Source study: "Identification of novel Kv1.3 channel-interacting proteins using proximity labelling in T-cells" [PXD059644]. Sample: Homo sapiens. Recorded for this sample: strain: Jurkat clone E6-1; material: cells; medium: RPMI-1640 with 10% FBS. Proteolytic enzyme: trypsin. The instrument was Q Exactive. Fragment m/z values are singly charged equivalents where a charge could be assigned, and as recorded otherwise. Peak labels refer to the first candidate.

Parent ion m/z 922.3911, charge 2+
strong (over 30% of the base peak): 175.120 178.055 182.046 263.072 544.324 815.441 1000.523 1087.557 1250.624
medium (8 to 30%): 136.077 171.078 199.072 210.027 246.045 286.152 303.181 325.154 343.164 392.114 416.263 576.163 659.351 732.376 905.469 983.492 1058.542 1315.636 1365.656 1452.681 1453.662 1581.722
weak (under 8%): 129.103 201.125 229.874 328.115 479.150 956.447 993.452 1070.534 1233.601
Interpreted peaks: 175.120 = y(1) +R; 303.181 = y(2) +Q; 416.263 = y(3) +L; 544.324 = y(4) +Q; 659.351 = y(5) +D; 815.441 = y(7) +GV; 1000.523 = y(9) +GQ; 1087.557 = y(10) +S; 1250.624 = y(11) +Y; 1365.656 = y(12) +D; 1452.681 = y(13) +S; 1581.722 = y(14) +E; 263.072 = b(2) +DM[Oxidation]; 392.114 = b(3) +E; 479.150 = b(4) +S; 286.152 = y(2)-NH3; 983.492 = y(9)-NH3; 1070.534 = y(10)-NH3; 1233.601 = y(11)-NH3; 199.072 = b(2)-CH4SO; 328.115 = b(3)-CH4SO; 576.163 = b(5)-H2O; 343.164 = VDQ internal; 136.077 = immonium Y
Possible sequences:
- DM[Oxidation]ESDYSGQGVDQLQR	99%
Mods: oxidation on M2; Theoretical neutral mass: 1842.7690 Da; Explained intensity: 73%; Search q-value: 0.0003; Observed mass: 1842.768 Da; Stretches of unproven order: D1-M2, G8-Q9, G10-V11